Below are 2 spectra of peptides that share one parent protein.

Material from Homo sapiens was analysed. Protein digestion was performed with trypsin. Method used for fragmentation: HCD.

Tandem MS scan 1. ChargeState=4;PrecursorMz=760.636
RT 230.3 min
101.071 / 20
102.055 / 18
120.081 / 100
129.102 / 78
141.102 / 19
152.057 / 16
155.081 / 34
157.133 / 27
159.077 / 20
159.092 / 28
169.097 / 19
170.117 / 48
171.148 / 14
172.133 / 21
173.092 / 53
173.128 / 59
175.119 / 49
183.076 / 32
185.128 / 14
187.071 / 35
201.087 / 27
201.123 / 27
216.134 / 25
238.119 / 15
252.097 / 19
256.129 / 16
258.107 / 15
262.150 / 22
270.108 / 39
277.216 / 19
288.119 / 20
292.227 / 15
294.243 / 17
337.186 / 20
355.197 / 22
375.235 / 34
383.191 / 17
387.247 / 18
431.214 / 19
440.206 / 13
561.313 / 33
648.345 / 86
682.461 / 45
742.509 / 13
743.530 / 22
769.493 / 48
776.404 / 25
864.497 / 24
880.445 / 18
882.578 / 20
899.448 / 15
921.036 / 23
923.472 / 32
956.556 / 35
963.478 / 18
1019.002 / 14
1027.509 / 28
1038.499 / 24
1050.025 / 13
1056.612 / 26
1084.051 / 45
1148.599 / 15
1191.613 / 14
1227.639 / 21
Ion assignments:
175.119  y1 +R
262.150  y2 +S
375.235  y3 +L
561.313  y4 +W
648.345  y5 +S
776.404  y6 +Q
923.472  y7 +F
1038.499  y8 +D
899.448  y14 2+
963.478  y15 2+ +Q
1027.509  y16 2+ +Q
1084.051  y17 2+ +L
1191.613  y19 2+ +SK
880.445  y22 3+ +GEA
201.087  b2 +EA
288.119  b3 +S
1019.002  y16-NH3 2+
183.076  b2-H2O
270.108  b3-H2O
383.191  b4-H2O
1050.025  b19-H2O 2+
102.055  a1
173.092  a2
159.077  int. AS
173.128  int. SL-CO
187.071  int. GE
201.123  int. SL
216.134  int. SK
258.107  int. GEA
101.071  immonium Q
120.081  immonium F
159.092  immonium W
Peptide: EASLGEASKLQQFLRDLDDFQSWLSR
Confidence: very strong, 99%

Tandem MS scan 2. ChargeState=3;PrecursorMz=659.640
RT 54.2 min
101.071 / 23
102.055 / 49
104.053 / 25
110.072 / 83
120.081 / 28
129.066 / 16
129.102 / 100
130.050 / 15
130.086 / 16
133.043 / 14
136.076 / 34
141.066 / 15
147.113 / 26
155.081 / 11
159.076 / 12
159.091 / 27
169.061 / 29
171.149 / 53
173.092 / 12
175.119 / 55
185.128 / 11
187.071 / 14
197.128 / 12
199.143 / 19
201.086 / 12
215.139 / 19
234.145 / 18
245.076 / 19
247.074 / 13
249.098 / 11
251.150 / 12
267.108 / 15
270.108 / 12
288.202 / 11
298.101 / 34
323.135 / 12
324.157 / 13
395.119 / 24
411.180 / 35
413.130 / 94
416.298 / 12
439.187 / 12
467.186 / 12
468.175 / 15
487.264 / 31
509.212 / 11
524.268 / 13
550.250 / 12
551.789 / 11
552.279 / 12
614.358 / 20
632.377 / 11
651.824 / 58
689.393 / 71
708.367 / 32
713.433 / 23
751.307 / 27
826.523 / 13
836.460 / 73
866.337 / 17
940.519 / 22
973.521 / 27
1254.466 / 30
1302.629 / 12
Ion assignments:
175.119  y1 +R
288.202  y2 +I
416.298  y3 +K
632.377  y5 +SE
689.393  y6 +G
836.460  y7 +F
973.521  y8 +H
487.264  y8 2+
551.789  y9 2+ +E
651.824  y11 2+ +AE
708.367  y12 2+ +I
187.071  b2 +EG
614.358  y5-H2O
169.061  b2-H2O
298.101  b3-H2O
413.130  b4-H2O
102.055  a1
159.076  a2
173.092  int. AE-CO
185.128  int. IA
201.086  int. AE
245.076  int. ED
247.074  int. DM
249.098  int. EH-H2O
267.108  int. EH
467.186  int. AEEH
104.053  immonium M
110.072  immonium H
120.081  immonium F
Peptide: EGEDMIAEEHFGSEKIR
Confidence: very strong, 99%

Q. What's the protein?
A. Spectrin beta chain, non-erythrocytic 1 (SPTBN1, Q01082).